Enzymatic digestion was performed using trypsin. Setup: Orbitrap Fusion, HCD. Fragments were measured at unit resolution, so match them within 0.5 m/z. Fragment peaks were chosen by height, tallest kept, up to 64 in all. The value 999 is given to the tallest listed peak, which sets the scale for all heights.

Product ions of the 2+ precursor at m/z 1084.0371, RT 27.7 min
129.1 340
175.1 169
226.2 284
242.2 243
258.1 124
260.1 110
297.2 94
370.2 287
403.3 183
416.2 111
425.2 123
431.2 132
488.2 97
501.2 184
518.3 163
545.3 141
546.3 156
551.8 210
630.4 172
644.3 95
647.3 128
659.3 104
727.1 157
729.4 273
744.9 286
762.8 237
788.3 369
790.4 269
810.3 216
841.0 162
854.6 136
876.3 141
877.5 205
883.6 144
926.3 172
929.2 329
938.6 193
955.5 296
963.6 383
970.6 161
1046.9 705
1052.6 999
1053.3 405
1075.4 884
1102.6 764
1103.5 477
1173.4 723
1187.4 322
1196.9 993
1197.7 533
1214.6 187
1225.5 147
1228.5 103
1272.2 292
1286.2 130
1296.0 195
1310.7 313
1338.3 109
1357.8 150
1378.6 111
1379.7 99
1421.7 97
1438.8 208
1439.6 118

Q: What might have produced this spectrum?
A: LKQMEVQLEEEYEDKQK
Confidence: 99%
Could also be: none in contention

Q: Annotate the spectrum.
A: {"y1-H2O": 129.1, "b2": 242.2, "y2-NH3": 258.1, "b3": 370.2, "y3": 403.3, "b4": 501.2, "y4": 518.3, "b5": 630.4, "y5": 647.3, "b6": 729.4, "y6": 810.3, "y15++": 963.6, "b8": 970.6, "prec-H2O++": 1075.4, "y9": 1197.7, "y10": 1310.7, "b11": 1357.8, "y11": 1438.8, "y11 isotope": 1439.6}

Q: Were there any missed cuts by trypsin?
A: Cleavage did not occur after K2 and K15; the total is 2.